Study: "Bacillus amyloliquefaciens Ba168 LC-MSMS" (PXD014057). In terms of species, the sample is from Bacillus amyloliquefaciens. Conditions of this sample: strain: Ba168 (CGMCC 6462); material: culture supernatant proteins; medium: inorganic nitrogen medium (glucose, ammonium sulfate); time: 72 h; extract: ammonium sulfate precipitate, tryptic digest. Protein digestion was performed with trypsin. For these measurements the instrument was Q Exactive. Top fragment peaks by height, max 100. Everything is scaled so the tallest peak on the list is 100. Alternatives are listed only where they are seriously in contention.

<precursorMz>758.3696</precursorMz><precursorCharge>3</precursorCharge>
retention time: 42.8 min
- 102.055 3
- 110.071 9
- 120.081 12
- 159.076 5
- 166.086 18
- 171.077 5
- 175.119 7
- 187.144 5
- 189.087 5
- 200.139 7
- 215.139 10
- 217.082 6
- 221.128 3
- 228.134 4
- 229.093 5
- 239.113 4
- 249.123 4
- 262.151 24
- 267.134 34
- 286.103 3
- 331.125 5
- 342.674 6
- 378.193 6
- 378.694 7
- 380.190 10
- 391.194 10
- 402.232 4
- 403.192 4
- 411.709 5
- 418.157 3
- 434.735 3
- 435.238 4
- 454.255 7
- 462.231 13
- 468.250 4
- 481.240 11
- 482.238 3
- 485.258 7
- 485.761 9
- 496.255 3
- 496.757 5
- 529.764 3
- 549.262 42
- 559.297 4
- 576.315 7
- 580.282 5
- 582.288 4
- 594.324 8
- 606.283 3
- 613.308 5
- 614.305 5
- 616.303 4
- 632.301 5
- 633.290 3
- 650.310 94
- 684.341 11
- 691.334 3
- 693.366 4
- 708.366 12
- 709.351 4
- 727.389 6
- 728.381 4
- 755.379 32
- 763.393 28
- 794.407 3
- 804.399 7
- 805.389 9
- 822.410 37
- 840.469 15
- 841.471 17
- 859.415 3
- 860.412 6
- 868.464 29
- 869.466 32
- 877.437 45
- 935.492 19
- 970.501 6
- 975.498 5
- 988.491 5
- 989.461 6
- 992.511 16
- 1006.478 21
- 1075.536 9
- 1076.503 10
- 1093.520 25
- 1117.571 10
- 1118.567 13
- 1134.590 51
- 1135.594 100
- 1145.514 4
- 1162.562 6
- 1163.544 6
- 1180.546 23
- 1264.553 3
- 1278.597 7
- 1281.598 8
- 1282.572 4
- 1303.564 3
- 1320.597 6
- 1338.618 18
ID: LEHTINNLGTSSENLTSAESR
Estimated probability: 99%
Molecular formula: C92H153N29O38
Mass error: -2.7 ppm
Bonds covered: 18 of 20
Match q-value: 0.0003
Neutral mass: 2272.087 Da
Order not shown by the fragments: L1-H3
Interpreted peaks: 102.055 imm. E; 110.071 imm. H; 159.076 internal GT; 171.077 internal TS-18; 175.119 y1; 189.087 internal TS; 200.139 internal IN-28; 215.139 a2; 217.082 internal SE; 228.134 internal IN; 229.093 internal NN; 239.113 internal HT; 262.151 y2; 331.125 internal SEN; 380.190 b3; 391.194 y3; 403.192 b7-17^2; 411.709 b7^2; 418.157 internal SSEN; 462.231 y4; 468.250 b8^2; 481.240 b4; 496.757 b9^2; 549.262 y5; 576.315 b5-18; 582.288 b11-17^2; 594.324 b5; 632.301 y6-18; 650.310 y6; 691.334 b6-17; 708.366 b6; 763.393 y7; 804.399 b7-18; 805.389 b7-17; 822.410 b7; 860.412 y8-17; 877.437 y8; 935.492 b8; 989.461 y9-17; 992.511 b9; 1006.478 y9; 1093.520 y10; 1180.546 y11; 1281.598 y12; 1320.597 y13-18; 1338.618 y13